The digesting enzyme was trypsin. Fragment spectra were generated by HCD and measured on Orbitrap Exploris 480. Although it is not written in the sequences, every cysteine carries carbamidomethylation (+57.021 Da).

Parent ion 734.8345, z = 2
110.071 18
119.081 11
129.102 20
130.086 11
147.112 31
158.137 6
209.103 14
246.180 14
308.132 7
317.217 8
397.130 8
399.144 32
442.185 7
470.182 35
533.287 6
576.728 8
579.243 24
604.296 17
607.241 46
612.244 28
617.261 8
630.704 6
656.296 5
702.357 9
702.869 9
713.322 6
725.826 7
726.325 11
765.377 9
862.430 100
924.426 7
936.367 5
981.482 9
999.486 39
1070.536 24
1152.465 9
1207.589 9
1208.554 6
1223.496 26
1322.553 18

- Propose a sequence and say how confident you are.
  * TCHAHPTMSEAVK, confident, 99%

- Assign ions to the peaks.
  - immonium H, 110.071
- y1-H2O, 129.102
- y1-NH3, 130.086
- y1, 147.112
- int HA, 209.103
- y2, 246.180
- y3, 317.217
- b3, 399.144
- a4, 442.185
- b4, 470.182
- y5, 533.287
- b10++, 576.728
- a5, 579.243
- y11++, 604.296
- b5, 607.241
- b11++, 612.244
- int PTMSEA, 617.261
- parent-H2O++, 725.826
- parent-NH3++, 726.325
- y7, 765.377
- y8, 862.430
- b8, 936.367
- y9-H2O, 981.482
- y9, 999.486
- y10, 1070.536
- b10, 1152.465
- y11, 1207.589
- b11, 1223.496
- b12, 1322.553

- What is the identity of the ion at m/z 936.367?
  m/z 936.367 represents b8, namely the first 8 residues (TCHAHPTM), charge 1+.

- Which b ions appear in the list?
  b3, b4, b5, b8, b10, b11 and b12.

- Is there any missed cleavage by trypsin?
  No, none.

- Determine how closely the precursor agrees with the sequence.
  Error -3.7 ppm vs. calculated m/z 734.8372.